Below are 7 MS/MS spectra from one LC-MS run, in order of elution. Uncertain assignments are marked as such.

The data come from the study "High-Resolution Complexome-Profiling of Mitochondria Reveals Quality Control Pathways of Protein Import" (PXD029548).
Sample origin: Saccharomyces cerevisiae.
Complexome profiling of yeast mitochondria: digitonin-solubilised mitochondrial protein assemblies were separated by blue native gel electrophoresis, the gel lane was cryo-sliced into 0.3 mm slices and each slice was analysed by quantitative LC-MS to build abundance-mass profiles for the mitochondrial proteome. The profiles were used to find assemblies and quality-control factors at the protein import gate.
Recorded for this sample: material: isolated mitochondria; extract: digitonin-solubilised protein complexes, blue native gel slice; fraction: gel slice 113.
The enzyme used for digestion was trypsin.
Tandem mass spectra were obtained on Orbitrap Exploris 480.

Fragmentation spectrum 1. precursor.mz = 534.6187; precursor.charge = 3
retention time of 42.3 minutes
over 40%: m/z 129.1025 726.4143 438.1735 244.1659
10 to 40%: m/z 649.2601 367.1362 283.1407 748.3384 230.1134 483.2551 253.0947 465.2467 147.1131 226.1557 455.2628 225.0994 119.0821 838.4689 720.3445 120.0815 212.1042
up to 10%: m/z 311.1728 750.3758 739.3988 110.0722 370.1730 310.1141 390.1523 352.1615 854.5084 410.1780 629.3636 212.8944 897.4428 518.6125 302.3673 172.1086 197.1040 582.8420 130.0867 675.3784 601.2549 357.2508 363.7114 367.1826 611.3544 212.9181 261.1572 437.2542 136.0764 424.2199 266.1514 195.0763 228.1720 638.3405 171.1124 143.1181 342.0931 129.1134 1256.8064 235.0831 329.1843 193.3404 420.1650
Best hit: [Formyl]-SHGGAPNVKPGQSLPK, probability 85%
Fragment ions:
* 110.07 = immonium H
* 129.10 = y1-18
* 130.09 = y1-17
* 147.11 = y1
* 212.10 = internal PN
* 225.10 = a2
* 226.16 = y2-18
* 228.17 = internal VK
* 235.08 = b2-18
* 244.17 = y2
* 253.09 = b2
* 283.14 = internal APN
* 310.11 = b3
* 311.17 = internal PNV
* 329.18 = internal QSL
* 357.25 = y3
* 363.71 = y7^2
* 367.14 = b4
* 370.17 = internal PGQS
* 410.18 = a5
* 420.17 = b5-18
* 438.17 = b5
* 483.26 = internal PGQSL
* 582.84 = y11^2
* 611.35 = y6-18
* 629.36 = y6
* 675.38 = y14^2
* 720.34 = a8
* 726.41 = y7
* 748.34 = b8
* 854.51 = y8

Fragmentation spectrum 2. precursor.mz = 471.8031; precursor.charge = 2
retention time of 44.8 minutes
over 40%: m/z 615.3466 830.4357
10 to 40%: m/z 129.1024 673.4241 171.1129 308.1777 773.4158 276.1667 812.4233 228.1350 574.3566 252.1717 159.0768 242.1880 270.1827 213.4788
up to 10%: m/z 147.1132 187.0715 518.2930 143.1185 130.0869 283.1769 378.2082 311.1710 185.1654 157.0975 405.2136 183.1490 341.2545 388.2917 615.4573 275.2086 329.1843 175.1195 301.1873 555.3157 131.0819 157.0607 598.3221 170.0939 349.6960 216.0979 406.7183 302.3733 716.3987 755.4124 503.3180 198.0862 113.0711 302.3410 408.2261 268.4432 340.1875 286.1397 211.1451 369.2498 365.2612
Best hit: [Formyl]-KIVADLKK, probability 85%
Fragment ions:
* 129.10 = a1
* 130.09 = y1-17
* 147.11 = y1
* 157.10 = b1
* 242.19 = a2
* 252.17 = b2-18
* 270.18 = b2
* 275.21 = y2
* 286.14 = internal VAD
* 341.25 = a3
* 369.25 = b3
* 388.29 = y3
* 503.32 = y4
* 555.32 = b5
* 574.36 = y5
* 673.42 = y6

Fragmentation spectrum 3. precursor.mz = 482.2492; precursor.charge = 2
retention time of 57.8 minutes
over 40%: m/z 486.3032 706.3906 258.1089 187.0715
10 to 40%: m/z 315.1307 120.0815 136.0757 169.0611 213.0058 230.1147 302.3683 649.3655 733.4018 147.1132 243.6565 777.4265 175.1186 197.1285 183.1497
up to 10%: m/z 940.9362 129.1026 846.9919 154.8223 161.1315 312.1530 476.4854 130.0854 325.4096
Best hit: [Formyl]-SAAGYPLTR, probability 90%
Fragment ions:
* 136.08 = immonium Y
* 169.06 = b2-18
* 175.12 = y1
* 187.07 = b2
* 230.11 = a3
* 243.66 = y4^2
* 258.11 = b3
* 315.13 = b4
* 486.30 = y4
* 649.37 = y5
* 706.39 = y6
* 777.43 = y7

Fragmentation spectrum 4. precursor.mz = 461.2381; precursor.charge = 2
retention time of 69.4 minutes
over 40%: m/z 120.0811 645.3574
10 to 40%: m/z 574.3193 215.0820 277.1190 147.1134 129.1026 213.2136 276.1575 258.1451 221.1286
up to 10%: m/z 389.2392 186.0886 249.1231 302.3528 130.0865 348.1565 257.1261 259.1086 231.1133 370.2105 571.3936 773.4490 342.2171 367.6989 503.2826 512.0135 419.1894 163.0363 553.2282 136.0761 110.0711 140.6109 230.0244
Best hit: [Formyl]-TFAANLEK, probability 80%; or T[Formyl]FAANLEK, probability 5%
Fragment ions for the leading candidate:
* 120.08 = immonium F
* 129.10 = y1-18
* 130.09 = y1-17
* 147.11 = y1
* 186.09 = internal AN
* 249.12 = a2
* 257.13 = internal AAN
* 258.15 = y2-18
* 259.11 = b2-18
* 276.16 = y2
* 277.12 = b2
* 348.16 = b3
* 370.21 = internal AANL
* 389.24 = y3
* 419.19 = b4
* 503.28 = y4
* 574.32 = y5
* 645.36 = y6

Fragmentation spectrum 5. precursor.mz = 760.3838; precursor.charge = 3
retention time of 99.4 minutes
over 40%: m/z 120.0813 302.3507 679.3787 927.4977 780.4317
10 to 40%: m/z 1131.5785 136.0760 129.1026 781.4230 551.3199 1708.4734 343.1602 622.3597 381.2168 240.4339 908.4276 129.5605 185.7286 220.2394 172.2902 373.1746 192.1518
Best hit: AKNDIYN[Deamidated]GVTAGFFTGAGLAYK, probability 75%; or AKN[Deamidated]DIYNGVTAGFFTGAGLAYK, probability 15%
Fragment ions for the leading candidate:
* 120.08 = immonium F
* 129.10 = y1-18
* 136.08 = immonium Y
* 343.16 = internal NDI
* 373.17 = internal N[Deamidated]GVT
* 381.22 = y3
* 551.32 = y5
* 622.36 = y6
* 679.38 = y7
* 780.43 = y8
* 927.50 = y9
* 1131.58 = y11

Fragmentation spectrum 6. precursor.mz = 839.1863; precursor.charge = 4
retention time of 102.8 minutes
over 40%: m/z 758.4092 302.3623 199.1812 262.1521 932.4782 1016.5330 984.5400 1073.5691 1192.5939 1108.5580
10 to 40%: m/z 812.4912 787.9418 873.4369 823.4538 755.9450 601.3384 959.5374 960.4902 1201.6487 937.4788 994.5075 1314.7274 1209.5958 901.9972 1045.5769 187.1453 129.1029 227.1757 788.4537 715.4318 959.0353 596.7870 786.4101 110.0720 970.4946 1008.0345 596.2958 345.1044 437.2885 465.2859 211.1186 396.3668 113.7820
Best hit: IITHPNFNGNTLDNDIM[Oxidation]LIKLSS[Formyl]PATLNSR, probability 50%; or IITHPNFNGNTLDNDIM[Oxidation]LIKLSSPAT[Formyl]LNSR, probability 20%; or IITHPNFNGNTLDNDIM[Oxidation]LIKLSSPATLNS[Formyl]R, probability 10%
Fragment ions for the leading candidate:
* 110.07 = immonium H
* 199.18 = a2
* 227.18 = b2
* 262.15 = y2
* 345.10 = internal DND
* 437.29 = a4
* 465.29 = b4
* 596.30 = b11-18^2
* 596.79 = b11-17^2
* 601.34 = y11^2
* 758.41 = y7
* 787.94 = y14^2
* 823.45 = b7
* 873.44 = y8
* 902.00 = y16^2
* 937.48 = b8
* 960.49 = y9
* 994.51 = b9
* 1016.53 = y18^2
* 1073.57 = y10
* 1108.56 = b10
* 1192.59 = b11-17
* 1201.65 = y11
* 1209.60 = b11
* 1314.73 = y12

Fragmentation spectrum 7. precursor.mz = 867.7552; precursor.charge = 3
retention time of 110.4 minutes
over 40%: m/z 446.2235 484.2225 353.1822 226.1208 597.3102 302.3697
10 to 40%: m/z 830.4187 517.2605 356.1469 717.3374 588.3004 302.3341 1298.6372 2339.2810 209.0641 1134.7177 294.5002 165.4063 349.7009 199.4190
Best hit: [Formyl]-VPQMISTLASC[Carbamidomethyl]SPEEIIEAAPSDK, probability 40%
Fragment ions:
* 353.18 = b3
* 356.15 = internal PEE
* 446.22 = y4
* 484.22 = b4
* 517.26 = y5
* 588.30 = y6
* 597.31 = b5
* 717.34 = y7
* 830.42 = y8
* 1298.64 = y12